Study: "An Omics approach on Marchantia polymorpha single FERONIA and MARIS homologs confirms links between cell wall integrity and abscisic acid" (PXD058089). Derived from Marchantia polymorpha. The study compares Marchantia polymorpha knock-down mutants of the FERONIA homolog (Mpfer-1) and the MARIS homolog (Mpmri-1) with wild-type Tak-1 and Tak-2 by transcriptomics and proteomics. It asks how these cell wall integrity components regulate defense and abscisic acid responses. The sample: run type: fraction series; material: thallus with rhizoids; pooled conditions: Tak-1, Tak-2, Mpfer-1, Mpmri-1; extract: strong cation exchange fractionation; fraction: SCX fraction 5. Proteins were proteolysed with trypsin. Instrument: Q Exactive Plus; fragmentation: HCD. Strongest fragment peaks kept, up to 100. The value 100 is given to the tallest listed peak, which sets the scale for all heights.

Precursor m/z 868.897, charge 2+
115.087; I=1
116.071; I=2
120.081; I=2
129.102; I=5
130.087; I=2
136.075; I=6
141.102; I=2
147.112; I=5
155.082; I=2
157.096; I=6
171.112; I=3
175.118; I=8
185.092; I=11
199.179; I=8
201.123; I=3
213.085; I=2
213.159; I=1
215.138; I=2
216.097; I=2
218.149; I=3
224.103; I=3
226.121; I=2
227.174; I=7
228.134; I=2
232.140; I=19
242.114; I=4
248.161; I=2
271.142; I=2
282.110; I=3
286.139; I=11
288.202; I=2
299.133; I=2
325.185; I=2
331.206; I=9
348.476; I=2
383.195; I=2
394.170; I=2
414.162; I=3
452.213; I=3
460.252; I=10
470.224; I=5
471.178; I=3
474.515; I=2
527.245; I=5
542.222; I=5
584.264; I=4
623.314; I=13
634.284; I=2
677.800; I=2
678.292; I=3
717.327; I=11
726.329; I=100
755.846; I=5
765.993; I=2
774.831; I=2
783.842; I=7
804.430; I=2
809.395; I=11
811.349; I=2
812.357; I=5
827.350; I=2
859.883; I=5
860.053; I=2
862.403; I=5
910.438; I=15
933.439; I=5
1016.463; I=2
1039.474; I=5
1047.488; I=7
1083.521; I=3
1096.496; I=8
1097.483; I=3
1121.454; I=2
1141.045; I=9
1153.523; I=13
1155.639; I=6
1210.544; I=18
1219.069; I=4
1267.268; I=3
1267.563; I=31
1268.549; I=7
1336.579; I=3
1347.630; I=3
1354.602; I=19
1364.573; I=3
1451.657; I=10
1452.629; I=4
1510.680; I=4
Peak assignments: 726.33 y14++, 1267.56 y12, 1354.60 y13, 232.14 y2, 1210.54 y11, 910.44 y7, 623.31 y5, 1153.52 y10, 809.40 y6, 717.33 y14-H2O++, 185.09 int. PS, 286.14 b3, 460.25 y4, 1451.66 y14, 331.21 y3, 175.12 y1, 1096.50 y9, 783.84 y15++, 136.08 imm(Y), 157.10 int. VG, 1039.47 y8, 527.25 b6, 470.22 b5, 129.10 int. VG-CO, 812.36 y16++, 859.88 p-H2O++, 242.11 int. PSG, 584.26 b7, 224.10 int. PSG-H2O, 452.21 b5-H2O, 1336.58 y13-H2O, 171.11 b2, 299.13 int. PSGG, 774.83 y15-H2O++, 383.20 b4, 634.28 y12++, 827.35 b10, 213.09 int. DP, 677.80 y13++
ID: IGDPSGGGGETWYEVGR, firm
Calculated mass: 1735.7802 Da | Bonds covered: 16 of 16 | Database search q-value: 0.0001
Likely interfering peptide: IIYGGSVNAGNC(cam)AELAK, 2+, precursor 868.93. Ions: 147.11 y1, 218.15 y2, 227.17 b2, 862.40 y8, 933.44 y9, 1047.49 y10, 1347.63 y14